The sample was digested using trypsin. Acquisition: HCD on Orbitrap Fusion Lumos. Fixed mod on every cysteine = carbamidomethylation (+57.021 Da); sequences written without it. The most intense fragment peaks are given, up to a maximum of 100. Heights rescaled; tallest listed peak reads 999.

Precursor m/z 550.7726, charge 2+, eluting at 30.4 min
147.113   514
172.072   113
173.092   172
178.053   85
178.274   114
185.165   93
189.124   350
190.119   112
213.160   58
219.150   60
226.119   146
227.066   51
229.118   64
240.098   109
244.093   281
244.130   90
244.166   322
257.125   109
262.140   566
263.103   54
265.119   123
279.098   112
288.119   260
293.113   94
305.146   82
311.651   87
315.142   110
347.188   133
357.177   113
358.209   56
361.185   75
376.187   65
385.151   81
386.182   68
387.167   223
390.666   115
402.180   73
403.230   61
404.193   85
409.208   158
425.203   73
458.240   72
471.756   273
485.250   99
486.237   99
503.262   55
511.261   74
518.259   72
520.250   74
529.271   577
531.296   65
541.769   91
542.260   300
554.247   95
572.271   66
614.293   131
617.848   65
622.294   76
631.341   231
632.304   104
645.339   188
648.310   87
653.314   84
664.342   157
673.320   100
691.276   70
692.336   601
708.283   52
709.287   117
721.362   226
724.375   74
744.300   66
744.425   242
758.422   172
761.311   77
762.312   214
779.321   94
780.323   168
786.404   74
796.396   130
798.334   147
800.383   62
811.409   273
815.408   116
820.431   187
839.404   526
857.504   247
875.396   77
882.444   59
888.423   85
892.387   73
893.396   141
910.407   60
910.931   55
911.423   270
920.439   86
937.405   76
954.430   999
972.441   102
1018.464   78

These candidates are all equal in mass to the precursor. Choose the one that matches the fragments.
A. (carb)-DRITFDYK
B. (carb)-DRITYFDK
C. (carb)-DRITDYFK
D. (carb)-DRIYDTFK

Answer B: (carb)-DRITYFDK. b and y ions that find a matching peak: 9 for A, 12 for B, 9 for C and 7 for D.

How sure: very likely, 90%
Ions assigned: [(954.43, "b7"), (692.34, "b5"), (529.27, "b4"), (262.14, "y2"), (839.40, "b6"), (147.11, "y1"), (542.26, "p-NH3^2+"), (811.41, "a6"), (471.76, "y7^2+"), (409.21, "y3"), (664.34, "a5"), (315.14, "b2"), (673.32, "y5"), (541.77, "p-H2O^2+"), (244.13, "y2-H2O"), (937.41, "b7-NH3"), (511.26, "b4-H2O"), (786.40, "y6"), (572.27, "y4")]